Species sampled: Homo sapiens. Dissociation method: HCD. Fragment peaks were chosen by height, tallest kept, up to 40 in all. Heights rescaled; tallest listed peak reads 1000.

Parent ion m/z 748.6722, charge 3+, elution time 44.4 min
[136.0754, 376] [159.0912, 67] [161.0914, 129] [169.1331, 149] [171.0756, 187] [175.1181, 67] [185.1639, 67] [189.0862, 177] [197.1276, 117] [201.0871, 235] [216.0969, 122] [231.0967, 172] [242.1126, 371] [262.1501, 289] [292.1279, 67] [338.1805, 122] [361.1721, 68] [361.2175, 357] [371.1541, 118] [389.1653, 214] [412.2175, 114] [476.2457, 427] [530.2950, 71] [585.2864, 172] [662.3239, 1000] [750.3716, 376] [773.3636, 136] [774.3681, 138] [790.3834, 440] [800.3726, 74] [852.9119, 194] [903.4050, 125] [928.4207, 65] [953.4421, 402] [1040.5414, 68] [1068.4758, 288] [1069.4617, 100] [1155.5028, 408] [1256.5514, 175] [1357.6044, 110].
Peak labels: imm(Y) = 136.0754 | imm(W) = 159.0912 | a2 = 161.0914 | internal PV-CO = 169.1331 | b2-H2O = 171.0756 | y1 = 175.1181 | b2 = 189.0862 | internal PV = 197.1276 | internal AE = 201.0871 | internal SQ = 216.0969 | b3-H2O = 242.1126 | y2 = 262.1501 | internal YQ = 292.1279 | a4 = 361.1721 | y3 = 361.2175 | b4-H2O = 371.1541 | b4 = 389.1653 | internal PVSQ = 412.2175 | y4 = 476.2457 | b6 = 585.2864 | y5 = 662.3239 | y6-NH3 = 773.3636 | y6 = 790.3834 | b8 = 800.3726 | y16^2 = 928.4207 | y7 = 953.4421 | y8 = 1068.4758 | y9 = 1155.5028 | y10 = 1256.5514 | y11 = 1357.6044
Peptide candidates: {"STAEPVSQSTTSDYQWDVSR": "almost certain"}
Modifications: none
Precursor error: -1.4 ppm
Cleavages seen: 15 of 19
Precursor neutral mass: 2242.995 Da
Order not shown by the fragments: S1-T2, A3-E4, P5-V6, S7-Q8